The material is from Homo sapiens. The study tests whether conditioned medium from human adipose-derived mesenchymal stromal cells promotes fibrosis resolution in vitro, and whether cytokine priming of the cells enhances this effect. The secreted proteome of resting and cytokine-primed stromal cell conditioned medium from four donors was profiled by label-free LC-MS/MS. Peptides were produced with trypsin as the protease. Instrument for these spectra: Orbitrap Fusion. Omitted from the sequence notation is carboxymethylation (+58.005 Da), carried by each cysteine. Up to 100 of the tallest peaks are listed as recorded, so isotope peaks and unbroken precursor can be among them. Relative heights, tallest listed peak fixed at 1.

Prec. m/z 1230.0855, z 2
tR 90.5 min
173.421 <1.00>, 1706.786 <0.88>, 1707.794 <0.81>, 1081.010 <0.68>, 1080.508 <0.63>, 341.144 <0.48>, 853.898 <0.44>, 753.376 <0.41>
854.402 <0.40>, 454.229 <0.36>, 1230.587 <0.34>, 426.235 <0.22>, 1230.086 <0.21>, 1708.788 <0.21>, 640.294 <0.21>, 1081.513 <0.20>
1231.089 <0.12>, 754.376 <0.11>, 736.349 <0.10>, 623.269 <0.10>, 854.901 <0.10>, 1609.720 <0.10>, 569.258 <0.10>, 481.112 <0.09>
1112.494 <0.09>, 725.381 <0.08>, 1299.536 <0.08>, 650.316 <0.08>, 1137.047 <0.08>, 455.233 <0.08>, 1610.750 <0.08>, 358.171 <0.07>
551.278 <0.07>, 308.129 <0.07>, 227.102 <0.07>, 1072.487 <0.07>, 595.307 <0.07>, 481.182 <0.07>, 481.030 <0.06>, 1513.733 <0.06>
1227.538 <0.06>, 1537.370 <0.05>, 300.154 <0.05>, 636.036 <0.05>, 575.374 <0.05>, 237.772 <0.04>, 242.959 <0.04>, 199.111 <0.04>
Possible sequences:
- DAIPENLPPLTADFAEDKDVCK	90%
Molecular formula: C107H167N25O39S
Monoisotopic mass: 2458.1574 Da
Mass error: -0.4 ppm
Share of listed intensity explained: 78%
Cleavages seen: 9 of 21
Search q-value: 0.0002
Species: Bos taurus
Precursor neutral mass: 2458.156 Da
Residues whose order the peaks leave open: D1-A2, P4-N6, P9-A12, F14-D17, K18-V20, C21-K22
Marked peaks: 227.10 internal PE, 300.15 b(3), 308.13 y(2), 341.14 internal PEN, 454.23 internal IPEN, 455.23 internal IPEN isotope, 551.28 internal PENLP, 595.31 internal PPLTAD, 623.27 b(6)-NH3, 640.29 b(6), 650.32 y(5), 725.38 a(7), 736.35 b(7)-NH3, 753.38 b(7), 754.38 b(7) isotope, 853.90 y(15)++, 854.40 y(15)++ isotope, 854.90 y(15)++ 2nd isotope, 1080.51 y(19)++, 1081.01 y(19)++ isotope, 1081.51 y(19)++ 2nd isotope, 1112.49 y(9), 1137.05 y(20)++, 1227.54 y(10), 1230.09 precursor++, 1230.59 precursor++ isotope, 1231.09 precursor++ 2nd isotope, 1609.72 y(14), 1706.79 y(15), 1707.79 y(15) isotope, 1708.79 y(15) 2nd isotope